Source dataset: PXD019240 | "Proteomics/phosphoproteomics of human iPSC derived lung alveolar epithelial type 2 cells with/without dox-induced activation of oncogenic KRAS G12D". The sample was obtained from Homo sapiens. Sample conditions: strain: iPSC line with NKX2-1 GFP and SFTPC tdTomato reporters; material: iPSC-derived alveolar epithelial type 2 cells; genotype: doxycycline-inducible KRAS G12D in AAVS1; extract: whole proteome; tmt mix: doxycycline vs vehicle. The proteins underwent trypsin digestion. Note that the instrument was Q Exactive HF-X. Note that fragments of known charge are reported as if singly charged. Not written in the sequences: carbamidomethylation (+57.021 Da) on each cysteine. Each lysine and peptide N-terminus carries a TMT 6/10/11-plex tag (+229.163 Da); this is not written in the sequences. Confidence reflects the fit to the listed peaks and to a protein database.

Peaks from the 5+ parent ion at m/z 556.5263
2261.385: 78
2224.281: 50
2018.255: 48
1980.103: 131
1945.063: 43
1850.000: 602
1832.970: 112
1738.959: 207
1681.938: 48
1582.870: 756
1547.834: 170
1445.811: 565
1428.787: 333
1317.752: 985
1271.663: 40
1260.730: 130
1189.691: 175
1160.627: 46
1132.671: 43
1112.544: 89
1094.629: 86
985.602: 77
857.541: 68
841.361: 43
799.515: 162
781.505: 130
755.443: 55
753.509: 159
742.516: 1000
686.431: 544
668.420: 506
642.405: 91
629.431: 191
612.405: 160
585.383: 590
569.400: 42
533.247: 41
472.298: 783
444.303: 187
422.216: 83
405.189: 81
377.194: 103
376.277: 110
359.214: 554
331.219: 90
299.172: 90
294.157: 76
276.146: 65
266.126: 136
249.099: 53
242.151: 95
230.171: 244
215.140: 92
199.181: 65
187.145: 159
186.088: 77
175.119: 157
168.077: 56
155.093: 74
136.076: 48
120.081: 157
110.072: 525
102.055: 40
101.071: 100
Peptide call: EILTLLQGVHQGAGFQDIPKR, probability 99%
Molecular formula: C120[13C]8H210N32[15N]2O34 | Calculated monoisotopic mass: 2777.5958 Da | Error: -0.2 ppm | Explained intensity: 86% | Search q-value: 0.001 | Taxon: Homo sapiens | Precursor neutral mass: 2777.595 Da | Residues whose order the peaks leave open: L6-Q7, P19-K20
Fragment matches:
  101.071 imm(Q)
  102.055 imm(E)
  110.072 imm(H)
  120.081 imm(F)
  175.119 y1
  186.088 int QG
  187.145 int LT-28
  215.140 int LT
  230.171 cleaved tag
  242.151 int LQ
  266.126 int HQ
  294.157 int GVH
  299.172 int LQG
  331.219 a1
  359.214 b1
  422.216 int QGVH
  444.303 a2
  472.298 b2
  585.383 b3
  612.405 y3-17
  629.431 y3
  668.420 b4-18
  686.431 b4
  742.516 y4
  781.505 b5-18
  799.515 b5
  857.541 y5
  985.602 y6
  1132.671 y7
  1189.691 y8
  1260.730 y9
  1317.752 y10
  1428.787 y11-17
  1445.811 y11
  1582.870 y12
  1681.938 y13
  1738.959 y14
  1850.000 y15-17
  1980.103 y16